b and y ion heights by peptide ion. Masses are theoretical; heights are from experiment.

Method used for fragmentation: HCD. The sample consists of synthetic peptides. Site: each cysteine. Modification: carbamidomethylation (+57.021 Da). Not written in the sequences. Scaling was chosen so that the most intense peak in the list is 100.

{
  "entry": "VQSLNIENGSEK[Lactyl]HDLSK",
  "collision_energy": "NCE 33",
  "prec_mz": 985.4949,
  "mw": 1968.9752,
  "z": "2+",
  "msms": [[147.1128,6,"y1"],[228.1343,100,"b2"],[315.1663,27,"b3"],[428.2504,66,"b4"],[542.2933,28,"b5"],[599.3148,7,"y5"],[655.3774,6,"b6"],[658.3099,33,"y11++"],[714.8519,17,"y12++"],[754.8706,5,"b13++"],[771.8734,64,"y13++"],[871.9314,18,"y15++"],[1315.6124,41,"y11"],[1371.6750,8,"b12"],[1428.6965,14,"y12"],[1542.7394,35,"y13"],[1742.8556,42,"y15"]]
}

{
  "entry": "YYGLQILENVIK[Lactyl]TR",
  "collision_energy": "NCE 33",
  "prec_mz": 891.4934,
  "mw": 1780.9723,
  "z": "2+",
  "msms": [[175.1190,12,"y1"],[276.1666,11,"y2"],[327.1339,29,"b2"],[384.1554,59,"b3"],[476.2827,22,"y3"],[497.2395,7,"b4"],[589.3668,22,"y4"],[625.2980,8,"b5"],[643.3774,1,"y10++"],[688.4352,10,"y5"],[738.3821,5,"b6"],[802.4781,35,"y6"],[851.4662,1,"b7"],[931.5207,55,"y7"],[1044.6047,100,"y8"],[1094.5516,1,"b9"],[1157.6888,64,"y9"],[1193.6201,1,"b10"],[1285.7474,48,"y10"],[1398.8315,6,"y11"],[1455.8529,26,"y12"],[1618.9163,1,"y13"]]
}

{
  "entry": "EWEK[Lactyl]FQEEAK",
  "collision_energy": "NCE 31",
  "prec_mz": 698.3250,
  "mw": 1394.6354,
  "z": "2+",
  "msms": [[147.1128,28,"y1"],[218.1499,35,"y2"],[316.1292,18,"b2"],[347.1925,19,"y3"],[376.1847,3,"y6++"],[445.1718,6,"b3"],[476.2351,44,"y4"],[476.2427,44,"y7++"],[540.7640,4,"y8++"],[604.2937,36,"y5"],[633.8037,3,"y9++"],[645.2878,2,"b4"],[751.3621,100,"y6"],[792.3563,2,"b5"],[920.4149,1,"b6"],[951.4782,45,"y7"],[1080.5208,56,"y8"],[1266.6001,3,"y9"]]
}

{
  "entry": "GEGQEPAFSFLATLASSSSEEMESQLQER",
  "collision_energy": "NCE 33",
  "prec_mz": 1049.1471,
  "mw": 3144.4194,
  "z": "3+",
  "msms": [[175.1190,100,"y1"],[187.0713,30,"b2"],[244.0928,29,"b3"],[304.1616,47,"y2"],[372.1514,14,"b4"],[432.2201,38,"y3"],[501.1940,24,"b5"],[545.3042,47,"y4"],[673.3628,28,"y5"],[760.3948,72,"y6"],[889.4374,58,"y7"],[1020.4778,79,"y8"],[1048.4943,37,"y19++"],[1149.5205,36,"y9"],[1278.5631,38,"y10"],[1365.5951,34,"y11"],[1452.6271,26,"y12"],[1539.6592,18,"y13"],[1626.6912,40,"y14"]]
}

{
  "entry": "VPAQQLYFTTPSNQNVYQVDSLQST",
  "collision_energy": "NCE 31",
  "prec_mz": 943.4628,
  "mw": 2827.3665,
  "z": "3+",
  "msms": [[120.0655,63,"y1"],[197.1284,21,"b2"],[207.0975,100,"y2"],[268.1656,12,"b3"],[335.1561,48,"y3"],[396.2242,19,"b4"],[524.2827,47,"b5"],[535.2722,13,"y5"],[637.3668,64,"b6"],[650.2991,7,"y6"],[800.4301,57,"b7"],[877.4261,15,"y8"],[947.4985,50,"b8"],[1040.4895,4,"y9"],[1048.5463,17,"b9"],[1149.5939,26,"b10"],[1246.6466,7,"b11"],[1253.6008,7,"y11"],[1333.6787,2,"b12"],[1679.7871,1,"y15"]]
}

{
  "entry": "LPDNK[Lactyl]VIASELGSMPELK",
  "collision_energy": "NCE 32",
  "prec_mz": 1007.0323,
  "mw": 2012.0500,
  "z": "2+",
  "msms": [[147.1128,13,"y1"],[211.1441,39,"b2"],[260.1969,31,"y2"],[326.1711,6,"b3"],[440.2140,8,"b4"],[486.2922,100,"y4"],[617.3327,10,"y5"],[626.8428,2,"b11++"],[640.3301,37,"b5"],[655.3535,3,"b12++"],[704.3647,10,"y6"],[739.3985,59,"b6"],[761.3862,24,"y7"],[787.4289,1,"y14++"],[844.4504,1,"y15++"],[852.4825,26,"b7"],[874.4703,11,"y8"],[923.5197,11,"b8"],[950.4902,21,"y17++"],[1003.5129,7,"y9"],[1090.5449,41,"y10"],[1139.5942,7,"b10"],[1161.5820,49,"y11"],[1252.6783,6,"b11"],[1274.6660,43,"y12"],[1309.6998,1,"b12"],[1373.7345,33,"y13"],[1396.7318,2,"b13"],[1527.7723,3,"b14"],[1573.8506,5,"y14"],[1687.8936,1,"y15"],[1753.8677,1,"b16"],[1802.9204,4,"y16"]]
}

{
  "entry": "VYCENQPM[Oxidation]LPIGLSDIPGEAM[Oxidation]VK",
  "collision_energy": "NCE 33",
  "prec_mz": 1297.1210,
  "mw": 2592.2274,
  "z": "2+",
  "msms": [[147.1128,17,"y1"],[393.2166,12,"y3"],[650.3178,15,"y6"],[747.3705,100,"y7"],[860.4546,18,"y8"],[1232.6191,18,"y12"],[1442.7560,25,"y14"]]
}

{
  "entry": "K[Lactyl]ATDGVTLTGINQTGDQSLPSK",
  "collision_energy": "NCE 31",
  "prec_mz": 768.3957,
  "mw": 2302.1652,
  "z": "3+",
  "msms": [[147.1128,22,"y1"],[187.1077,2,"b3++"],[234.1448,21,"y2"],[272.1605,26,"b2"],[331.1976,100,"y3"],[373.2082,23,"b3"],[416.2140,12,"y8++"],[429.7320,1,"b8++"],[444.2816,48,"y4"],[466.7378,1,"y9++"],[480.2558,2,"b9++"],[488.2351,14,"b4"],[508.7666,1,"b10++"],[530.7671,1,"y10++"],[531.3137,11,"y5"],[622.3301,3,"b12++"],[644.3250,14,"b6"],[644.3306,14,"y12++"],[686.3594,3,"b13++"],[723.3652,10,"y14++"],[736.8832,3,"b14++"],[745.3727,10,"b7"],[774.3992,3,"y7"],[831.4207,22,"y8"],[858.4567,6,"b8"],[886.9367,1,"b17++"],[908.4760,1,"y18++"],[930.4527,2,"b18++"],[932.4683,19,"y9"],[959.5044,1,"b9"],[986.9948,2,"b19++"],[1016.5133,9,"y20++"],[1016.5259,9,"b10"],[1060.5270,6,"y10"],[1129.6100,4,"b11"],[1174.5698,16,"y11"],[1344.6754,2,"y13"],[1445.7230,3,"y14"],[1644.8075,1,"b16"]]
}

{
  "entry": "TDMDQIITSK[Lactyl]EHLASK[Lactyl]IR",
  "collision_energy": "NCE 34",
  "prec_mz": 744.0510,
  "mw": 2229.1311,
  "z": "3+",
  "msms": [[175.1190,37,"y1"],[217.0819,55,"b2"],[288.2030,10,"y2"],[348.1224,5,"b3"],[448.7693,7,"y7++"],[463.1493,22,"b4"],[488.3191,9,"y3"],[575.3511,22,"y4"],[591.2079,13,"b5"],[613.3486,12,"y9++"],[646.3882,57,"y5"],[656.8646,39,"y10++"],[704.2920,9,"b6"],[707.3884,95,"y11++"],[759.4723,26,"y6"],[763.9305,100,"y12++"],[820.4725,40,"y13++"],[884.5018,12,"y14++"],[896.5312,52,"y7"],[942.0153,20,"y15++"],[1007.5355,10,"y16++"],[1025.5739,41,"y8"],[1225.6899,12,"y9"],[1312.7219,28,"y10"],[1413.7697,36,"y11"],[1526.8536,13,"y12"]]
}

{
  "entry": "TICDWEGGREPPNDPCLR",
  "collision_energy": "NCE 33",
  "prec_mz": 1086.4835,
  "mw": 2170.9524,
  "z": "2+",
  "msms": [[175.1190,9,"y1"],[215.1390,2,"b2"],[288.2030,3,"y2"],[545.2864,100,"y4"],[684.3279,3,"y12++"],[841.8888,12,"y14++"],[968.4619,13,"y8"],[1075.4625,3,"b9"],[1204.5051,8,"b10"],[1627.6805,35,"b14"]]
}

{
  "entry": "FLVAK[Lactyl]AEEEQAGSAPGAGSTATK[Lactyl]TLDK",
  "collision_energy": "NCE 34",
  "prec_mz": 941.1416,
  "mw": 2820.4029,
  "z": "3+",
  "msms": [[147.1128,27,"y1"],[261.1598,33,"b2"],[262.1397,12,"y2"],[360.2282,12,"b3"],[375.2238,7,"y3"],[431.2653,12,"b4"],[476.2715,14,"y4"],[631.3813,24,"b5"],[659.8461,57,"y13++"],[676.3876,10,"y5"],[695.3646,7,"y14++"],[702.4185,18,"b6"],[777.4352,16,"y6"],[829.4070,6,"b16++"],[831.4611,10,"b7"],[848.4724,14,"y7"],[949.5201,8,"y8"],[960.5037,16,"b8"],[1036.5521,14,"y9"],[1089.5463,8,"b9"],[1093.5735,28,"y10"],[1164.6107,9,"y11"],[1173.5767,9,"b23++"],[1217.6049,6,"b10"],[1221.6321,21,"y12"],[1280.6425,14,"b25++"],[1288.6420,7,"b11"],[1318.6849,100,"y13"]]
}